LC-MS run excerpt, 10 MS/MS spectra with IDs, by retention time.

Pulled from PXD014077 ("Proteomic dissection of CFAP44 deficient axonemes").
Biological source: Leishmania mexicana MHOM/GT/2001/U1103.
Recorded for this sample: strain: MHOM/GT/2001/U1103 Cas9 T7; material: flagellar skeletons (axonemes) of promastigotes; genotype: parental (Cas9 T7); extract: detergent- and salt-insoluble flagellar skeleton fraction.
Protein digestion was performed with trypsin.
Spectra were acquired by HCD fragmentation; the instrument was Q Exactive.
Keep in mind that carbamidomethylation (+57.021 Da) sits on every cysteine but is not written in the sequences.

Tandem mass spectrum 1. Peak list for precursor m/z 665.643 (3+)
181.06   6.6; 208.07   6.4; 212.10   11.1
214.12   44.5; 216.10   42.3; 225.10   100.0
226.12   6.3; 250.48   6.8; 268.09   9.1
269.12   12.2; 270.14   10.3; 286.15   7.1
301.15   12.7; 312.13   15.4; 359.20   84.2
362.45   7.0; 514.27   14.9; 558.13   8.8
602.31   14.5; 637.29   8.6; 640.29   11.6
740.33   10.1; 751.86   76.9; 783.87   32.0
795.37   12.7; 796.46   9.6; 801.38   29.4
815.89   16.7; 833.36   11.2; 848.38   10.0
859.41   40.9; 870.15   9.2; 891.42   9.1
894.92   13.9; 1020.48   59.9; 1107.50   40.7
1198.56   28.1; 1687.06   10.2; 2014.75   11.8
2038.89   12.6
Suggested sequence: AAASQSTVEERESAM[Oxidation]QQR (confidence 90%)
PTMs: oxidation on M15; Backbone bonds with an ion: 5 of 17; Protein's organism: Leishmania mexicana; Observed mass: 1993.907 Da
Fragment ions: 640.29 [y10++], 740.33 [y12++], 783.87 [y13++], 891.42 [y15++], 214.12 [b3], 301.15 [b4], 286.15 [y2-NH3], 751.86 [y13-CH4SO++], 859.41 [y15-CH4SO++]
Probable co-eluting peptide: SHSPQGTYDPSR/2 at m/z 666.30, with 225.10 [b2], 312.13 [b3], 359.20 [y3], 637.29 [y5], 795.37 [y7], 1020.48 [y9]

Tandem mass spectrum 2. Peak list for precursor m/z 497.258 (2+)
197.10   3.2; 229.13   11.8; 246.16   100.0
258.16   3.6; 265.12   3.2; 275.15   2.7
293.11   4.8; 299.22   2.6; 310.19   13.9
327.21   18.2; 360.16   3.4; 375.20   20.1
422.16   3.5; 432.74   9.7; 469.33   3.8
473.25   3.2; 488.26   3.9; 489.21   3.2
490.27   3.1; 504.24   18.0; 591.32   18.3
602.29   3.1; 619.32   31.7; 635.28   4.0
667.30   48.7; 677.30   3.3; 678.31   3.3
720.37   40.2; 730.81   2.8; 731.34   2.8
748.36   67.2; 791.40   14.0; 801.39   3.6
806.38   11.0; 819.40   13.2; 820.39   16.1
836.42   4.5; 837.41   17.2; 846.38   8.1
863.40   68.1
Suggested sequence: LGRYEEAR (confidence 99%)
PTMs: none; Backbone bonds with an ion: 5 of 7; Protein's organism: Leishmania mexicana; Observed mass: 992.501 Da
Fragment ions: 246.16 [y2], 375.20 [y3], 504.24 [y4], 667.30 [y5], 327.21 [b3], 490.27 [b4], 619.32 [b5], 748.36 [b6], 819.40 [b7], 229.13 [y2-NH3], 806.38 [y6-NH3], 863.40 [y7-NH3], 310.19 [b3-NH3], 473.25 [b4-NH3], 602.29 [b5-NH3], 731.34 [b6-NH3], 801.39 [b7-H2O], 299.22 [a3], 591.32 [a5], 720.37 [a6], 791.40 [a7], 488.26 [precursor-H2O++], 265.12 [int YE-CO], 293.11 [int YE], 422.16 [int YEE]

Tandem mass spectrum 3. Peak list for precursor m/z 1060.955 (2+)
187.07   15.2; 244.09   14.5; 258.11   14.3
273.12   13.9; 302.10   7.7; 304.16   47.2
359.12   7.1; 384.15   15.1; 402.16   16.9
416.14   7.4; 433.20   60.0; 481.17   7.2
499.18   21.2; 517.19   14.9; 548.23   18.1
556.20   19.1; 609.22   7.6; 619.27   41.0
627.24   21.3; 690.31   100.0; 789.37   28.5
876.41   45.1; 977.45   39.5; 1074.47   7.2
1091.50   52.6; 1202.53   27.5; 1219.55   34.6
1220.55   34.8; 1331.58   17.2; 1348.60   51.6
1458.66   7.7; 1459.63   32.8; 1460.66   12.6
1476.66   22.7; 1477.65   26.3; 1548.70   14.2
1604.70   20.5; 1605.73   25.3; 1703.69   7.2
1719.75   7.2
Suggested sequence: TGGGEDGAQEQNTSVAADEER (confidence 99%)
PTMs: none; Backbone bonds with an ion: 15 of 20; Protein's organism: Leishmania mexicana; Observed mass: 2119.895 Da
Fragment ions: 304.16 [y2], 433.20 [y3], 548.23 [y4], 619.27 [y5], 690.31 [y6], 789.37 [y7], 876.41 [y8], 977.45 [y9], 1091.50 [y10], 1219.55 [y11], 1348.60 [y12], 1476.66 [y13], 1604.70 [y15], 1719.75 [y16], 273.12 [b4], 402.16 [b5], 517.19 [b6], 1074.47 [y10-NH3], 1202.53 [y11-NH3], 1331.58 [y12-NH3], 1458.66 [y13-H2O], 1459.63 [y13-NH3], 384.15 [b5-H2O], 499.18 [b6-H2O], 556.20 [b7-H2O], 627.24 [b8-H2O], 187.07 [int GE], 244.09 [int GGE], 258.11 [int QE], 302.10 [int GED], 359.12 [int GGED], 1220.55 [y11 iso1], 1477.65 [y13 iso1]

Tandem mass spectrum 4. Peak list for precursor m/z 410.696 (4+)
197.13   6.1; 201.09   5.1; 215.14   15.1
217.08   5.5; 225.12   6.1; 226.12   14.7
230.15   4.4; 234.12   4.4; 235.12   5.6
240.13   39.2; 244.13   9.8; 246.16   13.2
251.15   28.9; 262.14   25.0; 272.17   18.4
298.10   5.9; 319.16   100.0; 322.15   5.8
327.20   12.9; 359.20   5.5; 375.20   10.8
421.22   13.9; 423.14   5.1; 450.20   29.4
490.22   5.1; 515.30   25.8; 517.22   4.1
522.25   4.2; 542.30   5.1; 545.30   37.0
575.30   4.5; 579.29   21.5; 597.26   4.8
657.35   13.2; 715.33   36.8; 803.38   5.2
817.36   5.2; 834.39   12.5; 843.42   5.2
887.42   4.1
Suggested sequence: AEKPTKSEGDFMGDK (confidence 90%)
PTMs: none; Backbone bonds with an ion: 5 of 14; Observed mass: 1638.755 Da
Fragment ions: 262.14 [y2], 319.16 [y3], 450.20 [y4], 597.26 [y5], 201.09 [b2], 522.25 [b10++], 244.13 [y2-H2O], 327.20 [int KPT]

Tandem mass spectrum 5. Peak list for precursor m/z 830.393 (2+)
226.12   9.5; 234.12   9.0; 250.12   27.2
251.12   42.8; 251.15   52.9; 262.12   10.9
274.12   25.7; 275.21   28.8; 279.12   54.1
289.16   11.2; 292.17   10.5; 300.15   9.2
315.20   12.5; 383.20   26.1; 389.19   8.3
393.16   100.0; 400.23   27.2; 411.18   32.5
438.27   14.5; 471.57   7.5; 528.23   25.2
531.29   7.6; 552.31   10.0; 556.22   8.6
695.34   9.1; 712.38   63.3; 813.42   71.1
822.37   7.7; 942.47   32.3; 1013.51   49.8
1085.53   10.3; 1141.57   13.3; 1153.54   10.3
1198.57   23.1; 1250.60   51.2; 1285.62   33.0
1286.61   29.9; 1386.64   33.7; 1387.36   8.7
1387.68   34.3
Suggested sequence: LCTSGGAAETPSGAPQR (confidence 99%)
PTMs: only the fixed ones; Backbone bonds with an ion: 9 of 16; Protein's organism: Leishmania mexicana; Observed mass: 1658.771 Da
Fragment ions: 400.23 [y3], 712.38 [y7], 813.42 [y8], 942.47 [y9], 1013.51 [y10], 1141.57 [y12], 1198.57 [y13], 1285.62 [y14], 1386.64 [y15], 274.12 [b2], 383.20 [y3-NH3], 695.34 [y7-NH3], 226.12 [int GAP]

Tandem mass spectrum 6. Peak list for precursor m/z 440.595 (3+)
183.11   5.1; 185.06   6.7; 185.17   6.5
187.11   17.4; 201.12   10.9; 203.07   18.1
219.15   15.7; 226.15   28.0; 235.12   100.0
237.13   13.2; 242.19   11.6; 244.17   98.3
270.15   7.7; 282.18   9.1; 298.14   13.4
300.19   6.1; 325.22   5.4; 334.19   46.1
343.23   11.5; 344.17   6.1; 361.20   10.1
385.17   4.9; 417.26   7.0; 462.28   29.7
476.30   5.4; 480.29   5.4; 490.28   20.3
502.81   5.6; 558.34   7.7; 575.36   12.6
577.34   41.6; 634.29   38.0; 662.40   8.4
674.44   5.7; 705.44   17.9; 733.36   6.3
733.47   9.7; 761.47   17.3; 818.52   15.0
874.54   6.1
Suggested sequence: DSLSVIKPHVPK (confidence 99%)
PTMs: none; Backbone bonds with an ion: 8 of 11; Protein's organism: Leishmania mexicana; Observed mass: 1318.763 Da
Fragment ions: 244.17 [y2], 343.23 [y3], 480.29 [y4], 577.34 [y5], 705.44 [y6], 818.52 [y7], 502.81 [y9++], 203.07 [b2], 226.15 [y2-H2O], 325.22 [y3-H2O], 462.28 [y4-H2O], 185.06 [b2-H2O], 298.14 [b3-H2O], 385.17 [b4-H2O], 282.18 [int LSV-H2O], 300.19 [int LSV], 334.19 [int PHV], 476.30 [int IKPH]

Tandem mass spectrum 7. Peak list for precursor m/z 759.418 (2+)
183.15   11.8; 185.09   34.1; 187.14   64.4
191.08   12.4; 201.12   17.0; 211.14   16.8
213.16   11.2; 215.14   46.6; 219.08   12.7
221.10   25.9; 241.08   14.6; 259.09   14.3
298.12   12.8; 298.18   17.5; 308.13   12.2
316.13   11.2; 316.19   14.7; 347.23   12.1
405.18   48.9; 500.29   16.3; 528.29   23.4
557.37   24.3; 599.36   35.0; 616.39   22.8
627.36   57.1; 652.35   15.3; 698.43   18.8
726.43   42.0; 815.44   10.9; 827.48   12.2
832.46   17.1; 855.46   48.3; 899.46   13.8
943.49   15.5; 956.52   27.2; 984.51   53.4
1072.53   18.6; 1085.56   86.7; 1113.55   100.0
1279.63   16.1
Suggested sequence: TLTLEQTDVSVRR (confidence 90%)
PTMs: none; Backbone bonds with an ion: 4 of 12; Protein's organism: Leishmania mexicana; Observed mass: 1516.821 Da
Fragment ions: 616.39 [y5], 832.46 [y7], 652.35 [y11++], 215.14 [b2], 316.19 [b3], 500.29 [y4-NH3], 599.36 [y5-NH3], 815.44 [y7-NH3], 943.49 [y8-NH3], 1072.53 [y9-NH3], 298.18 [b3-H2O], 187.14 [a2]
Probable co-eluting peptide: SRAAAAVVEEEPSMA/2 at m/z 759.37, with 221.10 [y2], 308.13 [y3], 405.18 [y4], 528.29 [b6], 627.36 [b7], 726.43 [b8], 855.46 [b9], 984.51 [b10], 1113.55 [b11]

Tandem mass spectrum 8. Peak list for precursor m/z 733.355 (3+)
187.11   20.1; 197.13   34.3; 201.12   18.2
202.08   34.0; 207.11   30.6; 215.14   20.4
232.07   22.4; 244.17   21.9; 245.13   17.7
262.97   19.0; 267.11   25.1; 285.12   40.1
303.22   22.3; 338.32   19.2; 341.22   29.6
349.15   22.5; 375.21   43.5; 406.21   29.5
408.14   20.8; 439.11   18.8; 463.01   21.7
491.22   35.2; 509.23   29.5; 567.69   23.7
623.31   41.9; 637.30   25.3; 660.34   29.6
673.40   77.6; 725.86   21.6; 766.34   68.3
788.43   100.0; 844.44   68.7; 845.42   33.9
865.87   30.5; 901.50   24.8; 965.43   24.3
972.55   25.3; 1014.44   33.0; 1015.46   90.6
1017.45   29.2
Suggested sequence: RYDTTEQATCAIDAAVERK (confidence 90%)
PTMs: only the fixed ones; Backbone bonds with an ion: 8 of 18; Protein's organism: Leishmania mexicana; Observed mass: 2197.043 Da
Fragment ions: 303.22 [y2], 673.40 [y6], 788.43 [y7], 901.50 [y8], 972.55 [y9], 637.30 [b5], 766.34 [b6], 965.43 [b8]

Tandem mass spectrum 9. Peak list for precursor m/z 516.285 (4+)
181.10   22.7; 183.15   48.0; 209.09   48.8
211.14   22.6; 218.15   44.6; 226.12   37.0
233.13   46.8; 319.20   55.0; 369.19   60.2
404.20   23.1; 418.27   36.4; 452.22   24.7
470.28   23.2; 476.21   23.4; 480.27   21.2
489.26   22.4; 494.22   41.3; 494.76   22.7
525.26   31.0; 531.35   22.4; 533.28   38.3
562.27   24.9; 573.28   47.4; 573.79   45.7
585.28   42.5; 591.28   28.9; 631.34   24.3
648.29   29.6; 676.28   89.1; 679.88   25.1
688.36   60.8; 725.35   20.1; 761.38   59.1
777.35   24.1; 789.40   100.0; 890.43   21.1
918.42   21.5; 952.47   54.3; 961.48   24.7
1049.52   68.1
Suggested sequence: KDYSPIGTLQANSSIVGRR (confidence 90%)
PTMs: none; Backbone bonds with an ion: 6 of 18; Protein's organism: Leishmania mexicana; Observed mass: 2061.111 Da
Fragment ions: 480.27 [y9++], 679.88 [y13++], 494.22 [b4], 591.28 [b5], 761.38 [b7], 688.36 [b13++], 470.28 [y4-NH3], 226.12 [b2-H2O], 476.21 [b4-H2O], 573.28 [b5-H2O]

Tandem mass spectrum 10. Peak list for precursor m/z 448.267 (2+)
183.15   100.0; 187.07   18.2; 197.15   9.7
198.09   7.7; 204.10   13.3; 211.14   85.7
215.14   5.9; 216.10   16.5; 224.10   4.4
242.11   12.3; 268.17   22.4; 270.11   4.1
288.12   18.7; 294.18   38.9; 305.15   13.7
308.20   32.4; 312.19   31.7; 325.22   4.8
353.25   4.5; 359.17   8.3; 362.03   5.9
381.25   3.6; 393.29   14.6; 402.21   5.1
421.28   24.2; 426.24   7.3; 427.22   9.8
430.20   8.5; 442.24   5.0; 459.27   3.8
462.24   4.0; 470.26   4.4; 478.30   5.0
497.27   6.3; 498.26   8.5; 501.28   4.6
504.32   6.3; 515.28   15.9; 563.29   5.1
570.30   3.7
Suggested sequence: GLPLPITNA (confidence 99%)
PTMs: none; Backbone bonds with an ion: 5 of 8; Protein's organism: Leishmania mexicana; Observed mass: 894.519 Da
Fragment ions: 204.10 [y2], 305.15 [y3], 515.28 [y5], 268.17 [b3], 381.25 [b4], 478.30 [b5], 187.07 [y2-NH3], 288.12 [y3-NH3], 497.27 [y5-H2O], 498.26 [y5-NH3], 353.25 [a4], 294.18 [int PIT-H2O], 308.20 [int PLP], 312.19 [int PIT], 421.28 [int LPLP], 426.24 [int PITN]